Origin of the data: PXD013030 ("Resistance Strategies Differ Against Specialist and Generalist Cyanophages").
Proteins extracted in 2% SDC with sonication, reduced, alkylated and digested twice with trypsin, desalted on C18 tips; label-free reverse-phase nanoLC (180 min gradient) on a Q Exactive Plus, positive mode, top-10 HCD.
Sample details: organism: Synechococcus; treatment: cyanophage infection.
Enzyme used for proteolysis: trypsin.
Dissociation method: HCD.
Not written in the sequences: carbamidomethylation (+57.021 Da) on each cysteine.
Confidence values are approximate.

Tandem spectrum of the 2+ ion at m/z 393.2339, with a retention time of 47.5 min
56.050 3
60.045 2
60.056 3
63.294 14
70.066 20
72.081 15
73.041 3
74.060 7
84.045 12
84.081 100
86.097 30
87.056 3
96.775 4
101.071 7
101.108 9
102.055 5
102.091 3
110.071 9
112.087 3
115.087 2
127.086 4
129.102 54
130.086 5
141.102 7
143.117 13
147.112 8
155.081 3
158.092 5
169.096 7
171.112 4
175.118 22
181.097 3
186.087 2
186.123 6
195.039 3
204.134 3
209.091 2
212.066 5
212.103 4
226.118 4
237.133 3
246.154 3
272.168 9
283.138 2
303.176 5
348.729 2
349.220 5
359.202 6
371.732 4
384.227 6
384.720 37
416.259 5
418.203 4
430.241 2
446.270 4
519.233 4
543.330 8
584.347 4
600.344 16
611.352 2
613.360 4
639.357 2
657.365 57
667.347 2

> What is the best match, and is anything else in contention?
KGGPGITR
Probability correct: 0.99

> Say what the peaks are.
70.066  Imm-P
74.060  Imm-T
84.081  Imm-K-NH3
86.097  Imm-L/I
101.108  a(1)
112.087  Imm-R-NH3
158.092  y(1)-NH3
169.096  b(2)-NH3
175.118  y(1)
186.123  b(2)
212.103  internal GGP
226.118  b(3)-NH3
272.168  y(5)++
384.227  parent-H2O++
384.720  parent-NH3++
446.270  y(4)
600.344  y(6)
611.352  b(7)
639.357  y(7)-H2O
657.365  y(7)

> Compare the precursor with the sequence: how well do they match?
Using the theoretical m/z of 393.2350, one obtains an error of -2.9 ppm.